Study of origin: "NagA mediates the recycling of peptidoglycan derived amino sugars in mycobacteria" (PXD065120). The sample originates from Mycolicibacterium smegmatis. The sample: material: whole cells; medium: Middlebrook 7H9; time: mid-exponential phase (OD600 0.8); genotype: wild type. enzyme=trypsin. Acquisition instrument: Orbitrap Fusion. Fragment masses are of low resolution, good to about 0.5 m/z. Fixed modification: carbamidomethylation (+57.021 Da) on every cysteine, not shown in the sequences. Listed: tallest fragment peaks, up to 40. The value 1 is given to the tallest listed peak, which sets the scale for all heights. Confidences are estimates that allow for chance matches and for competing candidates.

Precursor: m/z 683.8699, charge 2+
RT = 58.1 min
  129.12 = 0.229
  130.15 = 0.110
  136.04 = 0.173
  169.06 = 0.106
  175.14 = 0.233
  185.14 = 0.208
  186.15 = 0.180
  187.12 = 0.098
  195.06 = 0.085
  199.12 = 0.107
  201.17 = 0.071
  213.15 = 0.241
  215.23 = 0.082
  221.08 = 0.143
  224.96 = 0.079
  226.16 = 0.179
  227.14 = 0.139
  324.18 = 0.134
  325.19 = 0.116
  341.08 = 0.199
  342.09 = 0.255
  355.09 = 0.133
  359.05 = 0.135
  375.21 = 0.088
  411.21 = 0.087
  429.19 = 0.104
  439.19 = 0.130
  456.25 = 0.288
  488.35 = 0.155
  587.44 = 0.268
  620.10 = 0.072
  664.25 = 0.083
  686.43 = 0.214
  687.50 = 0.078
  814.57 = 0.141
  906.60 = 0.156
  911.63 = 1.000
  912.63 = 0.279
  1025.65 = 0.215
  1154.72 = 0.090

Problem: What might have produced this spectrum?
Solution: DPENPQVVLTVR, almost certain, 99%

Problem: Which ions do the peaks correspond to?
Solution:
m/z 175.14: y1
m/z 185.14: a2
m/z 195.06: b2-H2O
m/z 213.15: b2
m/z 324.18: b3-H2O
m/z 342.09: b3
m/z 375.21: y3
m/z 439.19: b4-NH3
m/z 456.25: b4
m/z 488.35: y4
m/z 587.44: y5
m/z 664.25: b6-NH3
m/z 686.43: y6
m/z 687.50: y6 13C
m/z 814.57: y7
m/z 911.63: y8
m/z 912.63: y8 13C
m/z 1025.65: y9
m/z 1154.72: y10

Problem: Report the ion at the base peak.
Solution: m/z 911.63 = y8; the last 8 residues (PQVVLTVR), charge 1+.

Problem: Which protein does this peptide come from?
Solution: DNA-binding response regulator MtrA (mtrA, A0QTK2), residues 208 to 219.

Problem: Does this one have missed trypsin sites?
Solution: None.